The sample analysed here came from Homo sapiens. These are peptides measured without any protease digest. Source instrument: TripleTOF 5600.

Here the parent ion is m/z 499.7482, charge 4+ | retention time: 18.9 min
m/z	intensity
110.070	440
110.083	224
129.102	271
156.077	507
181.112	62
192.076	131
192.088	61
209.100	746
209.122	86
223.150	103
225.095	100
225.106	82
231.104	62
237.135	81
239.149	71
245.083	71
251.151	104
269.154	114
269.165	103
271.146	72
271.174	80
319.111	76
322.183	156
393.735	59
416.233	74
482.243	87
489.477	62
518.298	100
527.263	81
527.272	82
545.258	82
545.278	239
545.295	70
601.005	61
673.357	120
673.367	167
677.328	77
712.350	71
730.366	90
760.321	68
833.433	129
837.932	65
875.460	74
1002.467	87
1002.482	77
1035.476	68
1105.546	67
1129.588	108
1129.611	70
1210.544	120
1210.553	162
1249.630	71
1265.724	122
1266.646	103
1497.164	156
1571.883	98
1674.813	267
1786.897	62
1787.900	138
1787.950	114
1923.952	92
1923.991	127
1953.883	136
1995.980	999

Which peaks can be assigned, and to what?
imm H = 110.070 | y1+ = 156.077 | a2+ = 181.112 | b2+ = 209.100 | SH internal = 225.095 | HV internal = 237.135 | y2-H2O+ = 251.151 | y2+ = 269.165 | b3+ = 322.183 | y6++ = 393.735 | y3+ = 416.233 | IKEF internal = 518.298 | y4-H2O+ = 527.263 | y4+ = 545.278 | y5+ = 673.367 | y11++ = 677.328 | b7-H2O+ = 712.350 | b7+ = 730.366 | y14++ = 837.932 | y9+ = 1129.588 | b11+ = 1210.553 | y10-NH3+ = 1249.630 | y10+ = 1266.646 | y14+ = 1674.813 | y15+ = 1787.900 | precursor+ = 1995.980

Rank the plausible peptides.
AHLSSFSHVDEIKEFLH [good]